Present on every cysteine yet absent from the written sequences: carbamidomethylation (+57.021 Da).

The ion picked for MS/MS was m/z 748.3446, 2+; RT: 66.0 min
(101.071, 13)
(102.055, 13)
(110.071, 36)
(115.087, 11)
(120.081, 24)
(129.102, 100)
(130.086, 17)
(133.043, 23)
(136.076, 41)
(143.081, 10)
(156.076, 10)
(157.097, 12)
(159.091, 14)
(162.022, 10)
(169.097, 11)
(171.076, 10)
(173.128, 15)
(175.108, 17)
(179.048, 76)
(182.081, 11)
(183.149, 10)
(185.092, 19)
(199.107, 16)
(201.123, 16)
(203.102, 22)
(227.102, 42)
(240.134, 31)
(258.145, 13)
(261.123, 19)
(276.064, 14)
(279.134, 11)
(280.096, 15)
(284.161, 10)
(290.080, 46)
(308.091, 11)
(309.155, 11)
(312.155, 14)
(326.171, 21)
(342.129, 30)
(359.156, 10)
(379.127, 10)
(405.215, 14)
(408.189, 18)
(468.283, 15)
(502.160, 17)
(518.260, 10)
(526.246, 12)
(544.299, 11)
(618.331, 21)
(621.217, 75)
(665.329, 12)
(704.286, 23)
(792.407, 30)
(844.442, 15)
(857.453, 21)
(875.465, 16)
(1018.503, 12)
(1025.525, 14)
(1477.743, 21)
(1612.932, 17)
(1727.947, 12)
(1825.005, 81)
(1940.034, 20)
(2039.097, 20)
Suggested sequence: MKGNFTLPEVAEC 0.90
Elemental formula: C64H102N16O21S2
Mass error: -6.7 ppm
Source protein: Heterogeneous nuclear ribonucleoprotein U (Hnrnpu, Q8VEK3)
Protein positions: 612-624
Protein's organism: Mus musculus
Order not fixed by the main ion series: M1-L7, P8-E9
Identified fragments:
* 102.055 = imm E
* 120.081 = imm F
* 133.043 = imm C(cam)
* 179.048 = y1
* 290.080 = y2-H2O
* 308.091 = y2
* 379.127 = y3
* 704.286 = y6
* 792.407 = b7
* 1018.503 = b9
Another precursor seems to contribute: EKPYFPIPEDCT (2+, m/z 748.34): b2 258.145, y2 280.096, b4 518.260, y5 621.217, b5 665.329, b7 875.465

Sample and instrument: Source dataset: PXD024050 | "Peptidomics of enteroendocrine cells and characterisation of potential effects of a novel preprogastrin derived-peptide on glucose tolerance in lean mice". This one is from Mus musculus. Was there a digestion step? No, the peptides were measured without protease treatment. Spectrometer: Q Exactive.